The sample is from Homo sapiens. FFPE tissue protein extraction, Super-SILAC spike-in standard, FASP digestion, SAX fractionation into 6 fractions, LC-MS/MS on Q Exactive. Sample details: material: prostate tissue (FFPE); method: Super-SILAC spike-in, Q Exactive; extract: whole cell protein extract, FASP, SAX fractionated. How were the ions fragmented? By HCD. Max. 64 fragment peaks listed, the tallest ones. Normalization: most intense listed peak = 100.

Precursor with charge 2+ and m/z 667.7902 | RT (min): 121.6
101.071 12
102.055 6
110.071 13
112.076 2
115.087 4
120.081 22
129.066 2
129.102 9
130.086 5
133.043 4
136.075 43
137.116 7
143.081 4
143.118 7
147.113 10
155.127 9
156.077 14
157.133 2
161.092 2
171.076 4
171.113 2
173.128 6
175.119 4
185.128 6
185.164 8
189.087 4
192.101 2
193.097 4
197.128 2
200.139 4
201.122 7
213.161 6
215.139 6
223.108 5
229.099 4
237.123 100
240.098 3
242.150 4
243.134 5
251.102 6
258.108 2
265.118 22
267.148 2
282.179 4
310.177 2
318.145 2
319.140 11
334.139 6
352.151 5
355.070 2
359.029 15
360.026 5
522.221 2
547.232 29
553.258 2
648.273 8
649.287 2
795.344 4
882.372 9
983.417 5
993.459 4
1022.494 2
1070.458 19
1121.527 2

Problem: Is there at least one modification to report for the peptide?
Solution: No modification to report.

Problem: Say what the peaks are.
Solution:
y(1) +H 156.08
y(2) +Y 319.14
y(4) +PM 547.23
y(5) +T 648.27
y(6) +F 795.34
y(7) +S 882.37
y(8) +T 983.42
y(9) +S 1070.46
b(2) +TY 265.12
b(3) +S 352.15
b(3)-H2O 334.14
b(5)-H2O 522.22
a(2) 237.12
internal ST-CO 161.09
internal ST-H2O 171.08
internal ST 189.09
internal YS-CO 223.11
internal PM 229.10
internal YS 251.10
Imm-H 110.07
Imm-F 120.08
Imm-Y 136.08

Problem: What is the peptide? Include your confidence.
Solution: TYSTSFTPMYH
Conf.: 99%

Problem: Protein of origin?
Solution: Glutathione reductase, mitochondrial (GSR, P00390), residues 442 to 452.

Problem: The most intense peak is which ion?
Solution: That peak, m/z 237.123, is a(2): the first 2 residues (TY), charge 1+, minus CO.

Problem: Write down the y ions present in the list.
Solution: y1, y2, y4, y5, y6, y7, y8 and y9.